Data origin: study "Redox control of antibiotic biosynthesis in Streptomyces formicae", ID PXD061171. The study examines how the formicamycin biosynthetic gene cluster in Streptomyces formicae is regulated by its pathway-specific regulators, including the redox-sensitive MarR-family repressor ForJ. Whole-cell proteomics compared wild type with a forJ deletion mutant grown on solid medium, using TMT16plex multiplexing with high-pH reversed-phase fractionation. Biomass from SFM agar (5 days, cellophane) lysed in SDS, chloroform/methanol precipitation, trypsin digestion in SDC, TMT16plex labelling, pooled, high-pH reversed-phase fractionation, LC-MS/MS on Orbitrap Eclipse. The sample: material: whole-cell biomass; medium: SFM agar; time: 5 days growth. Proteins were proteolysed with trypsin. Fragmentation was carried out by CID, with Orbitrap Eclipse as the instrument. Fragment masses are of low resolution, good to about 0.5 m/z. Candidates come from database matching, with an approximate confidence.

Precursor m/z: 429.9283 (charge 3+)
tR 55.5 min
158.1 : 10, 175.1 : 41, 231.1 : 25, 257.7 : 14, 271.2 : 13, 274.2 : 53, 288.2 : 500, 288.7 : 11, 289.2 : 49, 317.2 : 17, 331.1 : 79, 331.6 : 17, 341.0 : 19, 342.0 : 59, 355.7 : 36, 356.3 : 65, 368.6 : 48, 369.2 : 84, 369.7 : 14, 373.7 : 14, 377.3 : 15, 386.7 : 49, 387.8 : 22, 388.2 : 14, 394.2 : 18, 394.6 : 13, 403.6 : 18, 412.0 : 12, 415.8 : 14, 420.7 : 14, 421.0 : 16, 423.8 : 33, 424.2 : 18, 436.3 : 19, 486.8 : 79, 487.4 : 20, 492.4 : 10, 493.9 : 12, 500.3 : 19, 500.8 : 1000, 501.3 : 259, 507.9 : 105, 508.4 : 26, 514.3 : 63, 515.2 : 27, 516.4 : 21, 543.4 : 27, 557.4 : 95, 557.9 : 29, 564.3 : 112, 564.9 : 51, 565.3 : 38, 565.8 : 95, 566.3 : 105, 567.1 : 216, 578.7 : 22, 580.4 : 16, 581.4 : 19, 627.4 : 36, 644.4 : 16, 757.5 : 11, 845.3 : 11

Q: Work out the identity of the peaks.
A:
ion	m/z
y1	175.1
y2	288.2
y5	627.4
b1^2	231.1
b3^2	331.1
b6^2	500.8
b7^2	557.4

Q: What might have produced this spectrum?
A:
1. [TMTpro]-RAELPELR (99%)

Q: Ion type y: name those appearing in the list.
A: y1, y2 and y5.

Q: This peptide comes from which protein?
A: Long-chain fatty acid--CoA ligase (J4032_29775, A0ABY3WUW2), residues 140 to 147 (other genes whose proteins hold it: 2).

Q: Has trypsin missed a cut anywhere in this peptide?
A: 1 left uncut: after R1.